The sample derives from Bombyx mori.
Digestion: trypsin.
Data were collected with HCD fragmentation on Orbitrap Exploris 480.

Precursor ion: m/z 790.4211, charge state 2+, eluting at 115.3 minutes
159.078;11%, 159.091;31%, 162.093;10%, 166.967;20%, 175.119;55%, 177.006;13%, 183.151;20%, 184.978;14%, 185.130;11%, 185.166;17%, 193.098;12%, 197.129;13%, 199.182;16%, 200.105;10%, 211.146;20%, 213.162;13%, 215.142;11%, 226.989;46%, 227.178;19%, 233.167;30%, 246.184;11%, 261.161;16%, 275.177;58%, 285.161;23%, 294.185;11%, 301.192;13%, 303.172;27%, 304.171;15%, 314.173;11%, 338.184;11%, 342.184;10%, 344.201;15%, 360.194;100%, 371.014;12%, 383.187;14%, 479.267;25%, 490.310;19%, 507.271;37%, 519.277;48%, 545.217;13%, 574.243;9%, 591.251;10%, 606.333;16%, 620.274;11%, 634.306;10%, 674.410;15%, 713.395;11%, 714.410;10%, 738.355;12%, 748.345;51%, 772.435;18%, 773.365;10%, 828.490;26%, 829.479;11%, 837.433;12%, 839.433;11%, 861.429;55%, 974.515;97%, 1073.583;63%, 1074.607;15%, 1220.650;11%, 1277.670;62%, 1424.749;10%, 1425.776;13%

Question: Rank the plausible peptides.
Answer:
  (+42.01)-IFGFVLLNDWSAR (prob. 85%)

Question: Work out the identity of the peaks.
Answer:
y1 +R: 175.119
y4 +WSA: 519.277
y5 +D: 634.306
y6 +N: 748.345
y7 +L: 861.429
y8 +L: 974.515
y9 +V: 1073.583
y10 +F: 1220.650
y11 +G: 1277.670
y12 +F: 1424.749
b2 +(+42.01)-IF: 303.172
b3 +G: 360.194
b4 +F: 507.271
b5 +V: 606.333
b2-H2O: 285.161
b3-H2O: 342.184
a2: 275.177
a4: 479.267
internal SA: 159.078
internal VL-CO: 185.166
internal LL-CO: 199.182
internal VL: 213.162
internal LL: 227.178
internal GFV: 304.171
imm(W): 159.091

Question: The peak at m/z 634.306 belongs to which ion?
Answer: The peak at m/z 634.306 comes from y5, that is, the last 5 residues (DWSAR), charge 1+.

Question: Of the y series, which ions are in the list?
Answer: y1, y4, y5, y6, y7, y8, y9, y10, y11 and y12.